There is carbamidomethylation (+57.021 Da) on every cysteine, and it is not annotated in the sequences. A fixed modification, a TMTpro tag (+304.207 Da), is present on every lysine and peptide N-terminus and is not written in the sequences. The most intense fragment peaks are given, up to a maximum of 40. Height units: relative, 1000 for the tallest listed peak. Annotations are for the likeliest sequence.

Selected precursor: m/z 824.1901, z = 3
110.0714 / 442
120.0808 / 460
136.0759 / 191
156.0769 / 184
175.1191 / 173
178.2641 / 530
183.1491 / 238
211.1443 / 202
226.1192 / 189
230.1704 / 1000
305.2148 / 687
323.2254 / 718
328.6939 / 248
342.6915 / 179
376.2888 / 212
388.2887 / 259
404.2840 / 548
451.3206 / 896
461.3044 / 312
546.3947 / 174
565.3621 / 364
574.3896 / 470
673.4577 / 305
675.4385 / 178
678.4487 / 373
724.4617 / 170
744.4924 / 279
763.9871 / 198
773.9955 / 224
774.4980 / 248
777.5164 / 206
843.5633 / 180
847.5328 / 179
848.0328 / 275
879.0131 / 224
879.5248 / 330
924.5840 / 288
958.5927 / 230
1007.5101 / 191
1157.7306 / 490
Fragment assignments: y1 at 451.32, y2 at 565.36, y3 at 678.45, y4 at 777.52, y5 at 924.58, b1 at 404.28, b2 at 461.30, b3 at 574.39, b4 at 673.46, b5 at 744.49, b6 at 843.56, b7 at 958.59, b9²⁺ at 724.46, b10²⁺ at 774.00, b11²⁺ at 847.53, a1 at 376.29, a3 at 546.39, Imm-F at 120.08, cleaved tag at 305.21, b10²⁺ 13C at 774.50, b11²⁺ 13C at 848.03
Sequences that fit:
1. VGLVAVDKGVFVLNK (0.99)
Precursor error: -0.8 ppm; Bond coverage: 13 of 14; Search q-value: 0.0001; Neutral mass: 2469.548 Da

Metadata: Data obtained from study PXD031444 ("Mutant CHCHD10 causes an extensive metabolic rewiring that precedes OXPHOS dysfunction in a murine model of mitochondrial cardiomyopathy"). Biological source: Mus musculus. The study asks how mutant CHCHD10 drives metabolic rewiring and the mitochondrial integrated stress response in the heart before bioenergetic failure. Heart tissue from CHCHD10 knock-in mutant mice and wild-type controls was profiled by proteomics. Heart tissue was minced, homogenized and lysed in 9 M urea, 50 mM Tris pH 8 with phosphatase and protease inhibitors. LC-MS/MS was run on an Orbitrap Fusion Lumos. Sample conditions: material: heart. The enzyme used for digestion was trypsin. Peptides were fragmented with HCD and the spectra were recorded on Orbitrap Fusion Lumos.